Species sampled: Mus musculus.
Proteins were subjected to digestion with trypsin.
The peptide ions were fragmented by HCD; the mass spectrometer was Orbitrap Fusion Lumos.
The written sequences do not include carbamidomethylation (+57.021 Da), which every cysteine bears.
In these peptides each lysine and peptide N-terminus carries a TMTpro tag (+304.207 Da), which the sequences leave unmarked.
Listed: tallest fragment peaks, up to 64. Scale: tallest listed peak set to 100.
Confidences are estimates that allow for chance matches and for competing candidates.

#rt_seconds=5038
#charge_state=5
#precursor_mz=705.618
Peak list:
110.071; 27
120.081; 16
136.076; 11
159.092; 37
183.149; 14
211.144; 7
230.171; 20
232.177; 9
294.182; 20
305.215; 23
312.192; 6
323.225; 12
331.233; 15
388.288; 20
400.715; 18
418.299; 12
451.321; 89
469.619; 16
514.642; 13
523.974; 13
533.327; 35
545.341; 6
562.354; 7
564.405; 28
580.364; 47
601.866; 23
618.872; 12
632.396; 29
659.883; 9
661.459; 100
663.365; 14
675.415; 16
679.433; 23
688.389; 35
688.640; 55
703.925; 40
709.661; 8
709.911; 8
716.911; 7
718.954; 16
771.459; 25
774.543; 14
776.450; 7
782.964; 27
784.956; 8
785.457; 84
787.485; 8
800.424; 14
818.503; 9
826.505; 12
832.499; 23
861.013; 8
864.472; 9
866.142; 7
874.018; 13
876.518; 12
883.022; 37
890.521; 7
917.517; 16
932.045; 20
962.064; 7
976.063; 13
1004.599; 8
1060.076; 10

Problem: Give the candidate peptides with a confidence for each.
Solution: IDVPFIGRPPPAVTWHKDDIPLK, confident

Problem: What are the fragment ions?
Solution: imm H 110.071 | imm F 120.081 | imm W 159.092 | int IP-CO 183.149 | int IP 211.144 | whole tag 305.215 | y3++ 331.233 | b1 418.299 | y1 451.321 | b2 533.327 | y2 564.405 | b8++ 601.866 | b3 632.396 | y3 661.459 | int KDD 663.365 | y7++ 718.954 | y4 774.543 | int KDDI 776.450 | b12++ 782.964 | y8++ 787.485 | int HKDD 800.424 | b13++ 832.499 | b14-H2O++ 874.018 | b5 876.518 | b14++ 883.022 | b19+++ 917.517 | b15++ 976.063 | y6 1004.599

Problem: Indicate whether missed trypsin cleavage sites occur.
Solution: Missed after K17; count 1.